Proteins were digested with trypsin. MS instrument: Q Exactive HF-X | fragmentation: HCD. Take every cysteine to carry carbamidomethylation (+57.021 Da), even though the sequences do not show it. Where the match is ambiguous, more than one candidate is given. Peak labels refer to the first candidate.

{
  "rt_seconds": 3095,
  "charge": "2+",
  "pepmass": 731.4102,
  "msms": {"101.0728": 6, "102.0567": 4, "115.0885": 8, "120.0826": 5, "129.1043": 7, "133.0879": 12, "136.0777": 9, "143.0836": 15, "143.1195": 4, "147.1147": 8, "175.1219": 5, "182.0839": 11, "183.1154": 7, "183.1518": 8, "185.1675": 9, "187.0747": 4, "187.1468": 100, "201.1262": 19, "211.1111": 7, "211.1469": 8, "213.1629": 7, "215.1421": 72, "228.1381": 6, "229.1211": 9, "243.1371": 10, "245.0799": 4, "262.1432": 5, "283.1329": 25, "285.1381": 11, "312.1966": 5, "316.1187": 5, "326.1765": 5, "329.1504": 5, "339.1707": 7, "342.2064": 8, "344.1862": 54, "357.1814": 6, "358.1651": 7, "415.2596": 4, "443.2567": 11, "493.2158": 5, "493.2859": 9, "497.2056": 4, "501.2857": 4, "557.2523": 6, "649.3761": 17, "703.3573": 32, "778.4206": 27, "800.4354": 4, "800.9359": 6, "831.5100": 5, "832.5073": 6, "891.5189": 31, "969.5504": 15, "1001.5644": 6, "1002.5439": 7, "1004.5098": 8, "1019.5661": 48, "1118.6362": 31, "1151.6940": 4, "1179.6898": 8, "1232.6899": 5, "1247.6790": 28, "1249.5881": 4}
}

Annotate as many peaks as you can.
182.0839 y1+, 283.1329 y2+, 649.3761 y5+, 778.4206 y6+, 1019.5661 y8+, 1118.6362 y9+, 1247.6790 y10+, 215.1421 b2+, 344.1862 b3+, 443.2567 b4+, 969.5504 b8+, 1179.6898 b10+, 1001.5644 y8-H2O+, 1002.5439 y8-NH3+, 501.2857 y8-H2O++, 326.1765 b3-H2O+, 187.1468 a2+, 415.2596 a4+, 1151.6940 a10+, 183.1518 int PI-CO, 201.1262 int EV-CO, 211.1111 int EV-H2O, 211.1469 int PI, 228.1381 int VQ, 229.1211 int EV, 243.1371 int LE, 312.1966 int PIT, 339.1707 int EVQ-H2O, 342.2064 int LEV, 357.1814 int EVQ, 101.0728 imm Q, 102.0567 imm E, 136.0777 imm Y

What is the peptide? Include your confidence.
{"TLEVQLERPITY": 0.99}

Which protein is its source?
Peptide ABC transporter substrate-binding protein (CNY62_04075, A0A1D2L0Z2, Brochothrix thermosphacta), residues 173 to 184 (other genes whose proteins hold it: 1).

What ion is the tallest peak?
m/z 187.1468 is labelled a2+, which refers to the first 2 residues (TL), charge 1+, minus CO.

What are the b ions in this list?
b2, b3, b4, b8 and b10.

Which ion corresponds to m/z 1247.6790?
Assignment for m/z 1247.6790: y10+, i.e. the last 10 residues (EVQLERPITY), charge 1+.